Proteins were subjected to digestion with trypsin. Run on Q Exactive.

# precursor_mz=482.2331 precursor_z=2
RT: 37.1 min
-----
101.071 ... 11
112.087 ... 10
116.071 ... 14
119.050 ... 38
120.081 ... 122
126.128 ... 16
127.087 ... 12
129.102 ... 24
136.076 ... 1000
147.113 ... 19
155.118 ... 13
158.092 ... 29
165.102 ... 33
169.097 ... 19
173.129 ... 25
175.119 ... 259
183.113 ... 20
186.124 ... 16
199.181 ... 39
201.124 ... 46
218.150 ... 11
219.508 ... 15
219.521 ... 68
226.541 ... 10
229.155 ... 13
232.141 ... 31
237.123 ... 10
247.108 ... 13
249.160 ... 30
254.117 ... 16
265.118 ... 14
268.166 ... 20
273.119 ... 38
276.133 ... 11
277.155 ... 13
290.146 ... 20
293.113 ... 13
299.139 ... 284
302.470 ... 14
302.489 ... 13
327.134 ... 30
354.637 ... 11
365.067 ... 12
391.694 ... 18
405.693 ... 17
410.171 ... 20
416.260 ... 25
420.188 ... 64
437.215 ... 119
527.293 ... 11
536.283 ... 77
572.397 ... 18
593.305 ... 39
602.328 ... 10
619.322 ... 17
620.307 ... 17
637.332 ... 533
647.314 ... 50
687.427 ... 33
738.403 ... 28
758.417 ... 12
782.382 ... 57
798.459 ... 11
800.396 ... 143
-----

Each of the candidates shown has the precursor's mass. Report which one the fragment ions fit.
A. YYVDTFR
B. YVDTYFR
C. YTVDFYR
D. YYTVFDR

Pick D, YYTVFDR.

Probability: 0.99
Annotation:
mz,ion
112.087,R-NH3 immonium
120.081,F immonium
136.076,Y immonium
158.092,y1-NH3
173.129,int(TV-CO)
175.119,y1
183.113,int(TV-H2O)
201.124,int(TV)
237.123,int(YT-CO)
247.108,int(YT-H2O)
265.118,int(YT)
273.119,y2-NH3
290.146,y2
299.139,a2
327.134,b2
391.694,y6-H2O^2
410.171,b3-H2O
420.188,y3-NH3
437.215,y3
536.283,y4
619.322,y5-H2O
620.307,y5-NH3
637.332,y5
782.382,y6-H2O
800.396,y6